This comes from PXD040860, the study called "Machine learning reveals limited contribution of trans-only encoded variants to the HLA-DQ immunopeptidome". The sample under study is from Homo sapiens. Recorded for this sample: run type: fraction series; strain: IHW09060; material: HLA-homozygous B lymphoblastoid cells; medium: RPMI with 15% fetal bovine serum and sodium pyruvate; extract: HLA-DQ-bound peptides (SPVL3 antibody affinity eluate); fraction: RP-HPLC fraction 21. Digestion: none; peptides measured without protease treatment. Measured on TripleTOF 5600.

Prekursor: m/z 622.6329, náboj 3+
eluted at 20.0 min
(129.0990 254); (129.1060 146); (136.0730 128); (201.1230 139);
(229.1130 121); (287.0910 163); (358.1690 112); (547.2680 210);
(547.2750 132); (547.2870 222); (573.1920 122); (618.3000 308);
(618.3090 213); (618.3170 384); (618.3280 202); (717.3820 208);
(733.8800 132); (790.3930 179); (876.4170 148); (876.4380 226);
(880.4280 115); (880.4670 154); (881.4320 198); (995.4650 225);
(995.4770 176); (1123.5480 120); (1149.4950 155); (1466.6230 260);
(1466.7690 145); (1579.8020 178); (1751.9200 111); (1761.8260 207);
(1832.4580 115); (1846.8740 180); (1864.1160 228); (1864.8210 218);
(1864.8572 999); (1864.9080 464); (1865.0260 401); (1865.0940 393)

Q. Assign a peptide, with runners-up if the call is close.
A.
1. NGDLDEVKDYVAKGEDV, 99%

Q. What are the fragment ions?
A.
- immonium Y, 136.0730
- b3+, 287.0910
- y5+, 547.2750
- y6+, 618.3090
- y7+, 717.3820
- y13++, 733.8800
- y14++, 790.3930
- y16++, 876.4170
- y8+, 880.4280
- y9+, 995.4650
- y10+, 1123.5480
- b10+, 1149.4950
- y14+, 1579.8020

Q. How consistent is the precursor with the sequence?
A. The calculated m/z comes out at 622.6303, for an error of +4.2 ppm.